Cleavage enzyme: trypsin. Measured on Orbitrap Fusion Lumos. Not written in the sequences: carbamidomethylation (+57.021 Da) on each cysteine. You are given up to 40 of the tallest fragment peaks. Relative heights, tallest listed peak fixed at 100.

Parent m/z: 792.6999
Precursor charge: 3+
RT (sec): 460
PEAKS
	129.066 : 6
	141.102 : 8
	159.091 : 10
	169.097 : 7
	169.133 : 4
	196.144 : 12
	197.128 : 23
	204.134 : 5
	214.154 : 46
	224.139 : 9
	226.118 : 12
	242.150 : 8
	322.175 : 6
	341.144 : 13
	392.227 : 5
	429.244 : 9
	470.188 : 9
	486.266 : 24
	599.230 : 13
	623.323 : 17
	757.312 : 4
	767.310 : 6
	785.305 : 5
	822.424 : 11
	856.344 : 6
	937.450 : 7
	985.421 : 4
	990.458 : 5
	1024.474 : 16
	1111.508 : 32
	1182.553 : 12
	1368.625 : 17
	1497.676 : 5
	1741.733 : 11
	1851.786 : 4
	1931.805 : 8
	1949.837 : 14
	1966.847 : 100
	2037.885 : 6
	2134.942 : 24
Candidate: QLPAPQDEEWASSDAQHGPQGK
Chance of being right: 99%
Mods: none
Calculated mass: 2375.0778 Da
Intensity explained: 87%
Neutral mass: 2375.078 Da
Peak annotations: int(PA-CO) 141.102, immonium W 159.091, int(PA) 169.097, y2 204.134, a2 214.154, b2-H2O 224.139, int(PQ) 226.118, b2 242.150, b3-NH3 322.175, int(PQD) 341.144, b4-H2O 392.227, y4 429.244, int(PQDE) 470.188, y5 486.266, int(PQDEE) 599.230, y6 623.323, int(PQDEEW) 785.305, y8 822.424, y9 937.450, b9-H2O 990.458, y10 1024.474, y11 1111.508, y12 1182.553, y13 1368.625, y14 1497.676, y16 1741.733, y17-H2O 1851.786, y18-NH3 1949.837, y18 1966.847, y19 2037.885, y20 2134.942